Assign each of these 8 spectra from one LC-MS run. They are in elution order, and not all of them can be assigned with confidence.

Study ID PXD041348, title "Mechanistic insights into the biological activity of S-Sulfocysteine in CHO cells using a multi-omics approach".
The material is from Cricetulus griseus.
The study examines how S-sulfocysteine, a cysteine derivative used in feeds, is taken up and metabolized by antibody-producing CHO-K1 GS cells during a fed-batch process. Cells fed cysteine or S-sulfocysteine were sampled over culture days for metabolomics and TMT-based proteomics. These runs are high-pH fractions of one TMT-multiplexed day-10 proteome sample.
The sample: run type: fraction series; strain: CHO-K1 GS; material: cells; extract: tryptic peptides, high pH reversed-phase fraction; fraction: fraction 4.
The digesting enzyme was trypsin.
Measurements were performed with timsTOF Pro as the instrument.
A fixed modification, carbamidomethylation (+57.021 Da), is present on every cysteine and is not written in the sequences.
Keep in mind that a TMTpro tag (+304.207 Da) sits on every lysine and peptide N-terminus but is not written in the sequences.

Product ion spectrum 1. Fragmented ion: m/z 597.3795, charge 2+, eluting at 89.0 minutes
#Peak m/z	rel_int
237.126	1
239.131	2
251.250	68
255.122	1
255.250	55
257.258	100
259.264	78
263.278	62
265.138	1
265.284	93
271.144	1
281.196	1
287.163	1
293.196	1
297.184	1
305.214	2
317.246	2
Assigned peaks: none made
Suggested sequence: unidentified
Measured neutral mass: 1192.744 Da

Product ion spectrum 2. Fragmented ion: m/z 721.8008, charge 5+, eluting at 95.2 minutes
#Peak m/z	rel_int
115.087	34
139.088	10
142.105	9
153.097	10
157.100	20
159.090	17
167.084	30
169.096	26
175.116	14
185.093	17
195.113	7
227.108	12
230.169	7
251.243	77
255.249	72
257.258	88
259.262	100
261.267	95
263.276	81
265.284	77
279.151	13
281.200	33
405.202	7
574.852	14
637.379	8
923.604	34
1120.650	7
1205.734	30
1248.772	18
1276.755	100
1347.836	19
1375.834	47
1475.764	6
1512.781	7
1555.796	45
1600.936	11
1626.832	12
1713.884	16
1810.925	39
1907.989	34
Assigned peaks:
y1: 175.12
y14: 1555.80
y15: 1626.83
y16: 1713.88
y17: 1810.93
y18: 1907.99
b2: 923.60
b4(2+): 574.85
b5: 1205.73
b6: 1276.76
b7: 1375.83
b9: 1600.94
a6: 1248.77
a7: 1347.84
immonium W: 159.09
Suggested sequence: KWPQGAVPQPPPSAPATTEVTTTPERPR
Certainty: 0.90
Share of listed intensity explained: 35%
Bond coverage: 12 of 27
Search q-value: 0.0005
Measured neutral mass: 3603.968 Da

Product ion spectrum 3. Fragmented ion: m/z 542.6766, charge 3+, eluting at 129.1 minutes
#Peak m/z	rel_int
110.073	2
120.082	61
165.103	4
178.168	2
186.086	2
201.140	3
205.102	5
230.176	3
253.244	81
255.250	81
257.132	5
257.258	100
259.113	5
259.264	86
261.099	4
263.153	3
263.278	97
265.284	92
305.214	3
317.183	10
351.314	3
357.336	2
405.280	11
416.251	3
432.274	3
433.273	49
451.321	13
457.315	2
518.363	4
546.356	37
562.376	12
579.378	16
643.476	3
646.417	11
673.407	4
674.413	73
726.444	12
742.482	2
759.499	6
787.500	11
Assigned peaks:
y1: 451.32
y2: 579.38
y3: 726.44
b1: 433.27
b2: 546.36
b3: 674.41
b4: 787.50
a1: 405.28
a2: 518.36
a3: 646.42
a4: 759.50
immonium F: 120.08
tag ion: 305.21
Suggested sequence: QLQILFQK
Certainty: 0.99
Share of listed intensity explained: 33%
Bond coverage: 7 of 7
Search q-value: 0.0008
Measured neutral mass: 1625.008 Da

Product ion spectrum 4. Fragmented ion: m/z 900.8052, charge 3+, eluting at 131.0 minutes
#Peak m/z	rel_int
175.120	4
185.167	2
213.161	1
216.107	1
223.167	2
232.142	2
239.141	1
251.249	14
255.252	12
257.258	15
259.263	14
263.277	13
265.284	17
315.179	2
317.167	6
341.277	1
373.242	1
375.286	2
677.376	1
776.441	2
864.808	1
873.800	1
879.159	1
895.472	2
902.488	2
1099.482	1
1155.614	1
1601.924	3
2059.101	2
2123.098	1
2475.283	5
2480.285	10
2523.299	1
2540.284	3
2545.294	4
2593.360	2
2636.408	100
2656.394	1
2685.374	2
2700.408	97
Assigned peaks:
y1: 175.12
y10: 1099.48
y19: 2123.10
b4: 677.38
b5: 776.44
b12: 1601.92
y19-CH4SO: 2059.10
parent: 2700.41
Suggested sequence: TGDVVIVLTGWRPGSGYTNTM(ox)R
Certainty: 0.60
Measured neutral mass: 2699.394 Da

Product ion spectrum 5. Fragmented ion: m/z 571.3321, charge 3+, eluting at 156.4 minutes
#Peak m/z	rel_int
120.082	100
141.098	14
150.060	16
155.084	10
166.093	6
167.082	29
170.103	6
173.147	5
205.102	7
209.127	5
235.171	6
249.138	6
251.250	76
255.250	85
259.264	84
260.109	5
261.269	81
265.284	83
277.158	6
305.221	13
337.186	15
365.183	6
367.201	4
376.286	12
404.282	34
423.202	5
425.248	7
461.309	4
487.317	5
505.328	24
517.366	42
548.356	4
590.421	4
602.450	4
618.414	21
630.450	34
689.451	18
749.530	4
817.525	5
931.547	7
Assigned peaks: none made
Suggested sequence: no confident match
Measured neutral mass: 1710.974 Da

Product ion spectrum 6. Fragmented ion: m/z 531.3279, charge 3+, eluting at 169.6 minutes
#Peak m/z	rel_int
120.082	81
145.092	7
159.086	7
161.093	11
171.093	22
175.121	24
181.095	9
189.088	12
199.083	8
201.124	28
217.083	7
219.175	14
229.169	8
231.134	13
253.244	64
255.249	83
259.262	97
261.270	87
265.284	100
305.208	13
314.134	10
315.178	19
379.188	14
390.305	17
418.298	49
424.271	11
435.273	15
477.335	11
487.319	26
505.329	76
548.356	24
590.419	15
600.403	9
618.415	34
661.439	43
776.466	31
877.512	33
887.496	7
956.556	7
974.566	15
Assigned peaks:
y1: 175.12
y3: 435.27
y4: 548.36
y5: 661.44
y6: 776.47
y7: 877.51
y8: 974.57
b1: 418.30
b2: 505.33
b3: 618.42
y8-H2O: 956.56
b2-H2O: 487.32
b3-H2O: 600.40
a1: 390.31
a2: 477.34
a3: 590.42
TD-CO internal: 189.09
SL internal: 201.12
TD internal: 217.08
PTD internal: 314.13
immonium F: 120.08
Suggested sequence: LSLPTDLLIFR
Certainty: 0.99
Share of listed intensity explained: 49%
Bond coverage: 9 of 10
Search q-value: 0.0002
Measured neutral mass: 1590.962 Da

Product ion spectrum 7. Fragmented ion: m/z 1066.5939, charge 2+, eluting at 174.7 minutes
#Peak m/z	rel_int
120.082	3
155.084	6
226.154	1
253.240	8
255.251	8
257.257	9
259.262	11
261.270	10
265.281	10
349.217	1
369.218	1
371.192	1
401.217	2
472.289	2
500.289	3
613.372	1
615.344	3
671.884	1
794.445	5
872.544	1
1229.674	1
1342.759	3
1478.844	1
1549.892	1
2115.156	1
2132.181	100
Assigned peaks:
parent: 2132.18
Suggested sequence: NDGAAILAAVSNIAQMIR
Certainty: 0.60
Measured neutral mass: 2131.173 Da

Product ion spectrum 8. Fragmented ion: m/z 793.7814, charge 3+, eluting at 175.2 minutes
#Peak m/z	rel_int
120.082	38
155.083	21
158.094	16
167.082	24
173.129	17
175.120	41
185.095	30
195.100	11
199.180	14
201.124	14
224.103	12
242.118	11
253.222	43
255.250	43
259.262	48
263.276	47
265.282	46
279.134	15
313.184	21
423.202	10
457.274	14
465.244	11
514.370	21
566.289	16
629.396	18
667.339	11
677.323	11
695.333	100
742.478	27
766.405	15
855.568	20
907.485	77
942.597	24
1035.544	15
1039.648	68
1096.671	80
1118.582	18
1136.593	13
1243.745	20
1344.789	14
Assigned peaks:
y1: 175.12
y4: 514.37
y5: 629.40
y6: 742.48
y7: 855.57
y8: 942.60
y9: 1039.65
y10: 1096.67
y11: 1243.75
y12: 1344.79
b1: 465.24
b2: 566.29
b3: 695.33
b5: 907.49
b6: 1035.54
b7: 1136.59
y1-NH3: 158.09
b3-H2O: 677.32
b7-H2O: 1118.58
a3: 667.34
GP internal: 155.08
SL-CO internal: 173.13
SL internal: 201.12
immonium F: 120.08
Suggested sequence: CTEVIQTFGPSLLDILLR
Certainty: 0.99
Share of listed intensity explained: 64%
Bond coverage: 14 of 17
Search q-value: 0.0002
Measured neutral mass: 2378.322 Da